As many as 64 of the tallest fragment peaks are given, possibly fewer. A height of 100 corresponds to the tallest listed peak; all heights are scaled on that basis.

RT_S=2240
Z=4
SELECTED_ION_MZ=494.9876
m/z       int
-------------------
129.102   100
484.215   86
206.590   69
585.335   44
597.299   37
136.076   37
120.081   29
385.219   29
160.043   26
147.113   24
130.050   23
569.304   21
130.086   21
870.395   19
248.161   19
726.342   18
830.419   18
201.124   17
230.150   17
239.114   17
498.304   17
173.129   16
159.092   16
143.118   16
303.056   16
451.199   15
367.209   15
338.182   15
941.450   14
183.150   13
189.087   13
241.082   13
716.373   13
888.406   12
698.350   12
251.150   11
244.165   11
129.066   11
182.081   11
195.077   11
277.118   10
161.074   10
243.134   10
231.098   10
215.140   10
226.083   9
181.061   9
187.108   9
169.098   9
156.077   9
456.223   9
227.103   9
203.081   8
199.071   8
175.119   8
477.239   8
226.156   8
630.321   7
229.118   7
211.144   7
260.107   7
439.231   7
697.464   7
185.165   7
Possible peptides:
* EESRLESGMQNMSIHTK [secure, 99%]
Elemental formula: C79H133N25O30S2
Mass error: +6.1 ppm
Share of listed intensity explained: 48%
Protein match: Keratin, type II cytoskeletal 8 (KRT8, P05787)
Location: 398-414
Peptide ends: one end was not made by the enzyme
Order not fixed by the main ion series: E1-G8, M9-Q10
Ion assignments: 129.10 (y1-H2O+) | 130.09 (y1-NH3+) | 147.11 (y1+) | 230.15 (y2-H2O+) | 231.10 (a2+) | 241.08 (b2-H2O+) | 248.16 (y2+) | 338.18 (int(SIH)) | 367.21 (y3-H2O+) | 385.22 (y3+) | 439.23 (int(SIHT)) | 484.22 (b4-H2O+) | 498.30 (y4+) | 585.34 (y5+) | 597.30 (b5-H2O+) | 716.37 (y6+) | 726.34 (b6-H2O+) | 830.42 (y7+) | 870.40 (b8-H2O+) | 888.41 (b8+) | 941.45 (y8-NH3+)

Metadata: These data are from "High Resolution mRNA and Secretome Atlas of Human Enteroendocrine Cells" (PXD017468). Sample from Homo sapiens. Experimental condition: material: organoid conditioned medium; treatment: forskolin; dose: 10 µM; time: 24 h secretion after 5 days differentiation; extract: 10 kDa filtrate, endogenous peptides. For digestion, trypsin was used. The spectra come from Q Exactive HF, and fragmentation was by HCD.